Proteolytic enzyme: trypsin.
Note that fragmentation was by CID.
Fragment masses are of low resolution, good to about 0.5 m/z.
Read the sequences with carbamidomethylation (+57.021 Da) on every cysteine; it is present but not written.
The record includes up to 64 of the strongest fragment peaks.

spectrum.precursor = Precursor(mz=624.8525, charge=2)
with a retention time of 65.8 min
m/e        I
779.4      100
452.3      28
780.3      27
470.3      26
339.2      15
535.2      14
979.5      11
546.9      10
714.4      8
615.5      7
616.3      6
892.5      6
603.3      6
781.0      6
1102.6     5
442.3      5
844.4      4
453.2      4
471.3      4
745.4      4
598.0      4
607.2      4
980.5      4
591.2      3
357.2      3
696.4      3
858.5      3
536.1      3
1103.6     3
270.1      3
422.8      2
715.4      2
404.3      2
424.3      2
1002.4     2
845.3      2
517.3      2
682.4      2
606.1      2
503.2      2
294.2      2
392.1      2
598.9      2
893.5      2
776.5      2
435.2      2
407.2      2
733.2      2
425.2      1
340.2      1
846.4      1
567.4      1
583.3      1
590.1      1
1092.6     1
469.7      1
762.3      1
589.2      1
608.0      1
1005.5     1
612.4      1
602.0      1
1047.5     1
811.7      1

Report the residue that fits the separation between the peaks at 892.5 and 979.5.
Difference 87.0, in line with serine (S) (residue mass 87.0).

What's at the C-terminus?
Lysine (K).

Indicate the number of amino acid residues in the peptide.
11 residues.

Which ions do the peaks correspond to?
535.2 y4 | 779.4 y6 +PF | 892.5 y7 +L | 979.5 y8 +S | 546.9 y9^2+ +L | 270.1 b3 +GVL | 357.2 b4 +S | 470.3 b5 +L | 714.4 b7 +PF | 1102.6 b10 +PYQ | 339.2 b4-H2O | 452.3 b5-H2O | 696.4 b7-H2O | 442.3 a5 | 453.2 b5-H2O 13C | 471.3 b5 13C | 536.1 y4 13C | 715.4 b7 13C | 780.3 y6 13C | 893.5 y7 13C | 980.5 y8 13C | 1103.6 b10 13C

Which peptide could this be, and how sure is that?
GVLSLPFPYQK (99%)

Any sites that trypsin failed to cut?
No missed cleavages.